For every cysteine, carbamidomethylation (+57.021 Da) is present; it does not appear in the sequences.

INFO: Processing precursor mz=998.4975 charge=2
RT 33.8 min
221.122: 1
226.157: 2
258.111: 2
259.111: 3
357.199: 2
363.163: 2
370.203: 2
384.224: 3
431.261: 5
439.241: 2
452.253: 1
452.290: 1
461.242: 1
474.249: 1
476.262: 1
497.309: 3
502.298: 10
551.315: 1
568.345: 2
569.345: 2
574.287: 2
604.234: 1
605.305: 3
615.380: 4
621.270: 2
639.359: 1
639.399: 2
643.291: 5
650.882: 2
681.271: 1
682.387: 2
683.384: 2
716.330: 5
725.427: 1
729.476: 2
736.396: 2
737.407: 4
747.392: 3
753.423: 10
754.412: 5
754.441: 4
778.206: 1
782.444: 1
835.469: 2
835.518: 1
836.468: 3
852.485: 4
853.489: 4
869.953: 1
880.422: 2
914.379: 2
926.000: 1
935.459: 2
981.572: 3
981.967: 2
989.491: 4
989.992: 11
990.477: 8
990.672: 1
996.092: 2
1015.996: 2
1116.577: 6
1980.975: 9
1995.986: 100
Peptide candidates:
  QETFNLFANNNTTTRPK [low, 60%]
Assignments: 226.157 = y2-H2O, 258.111 = b2, 716.330 = b6-NH3, 869.953 = y15(2+), 880.422 = b7, 989.491 = prec-H2O(2+), 989.992 = prec-NH3(2+), 1116.577 = y10, 1995.986 = prec

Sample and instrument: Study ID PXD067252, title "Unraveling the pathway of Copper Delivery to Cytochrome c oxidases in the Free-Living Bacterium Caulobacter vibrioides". Derived from Caulobacter vibrioides NA1000. Recorded for this sample: strain: NA1000; material: whole cells. Protein digestion was performed with trypsin. The spectra were recorded on timsTOF Pro.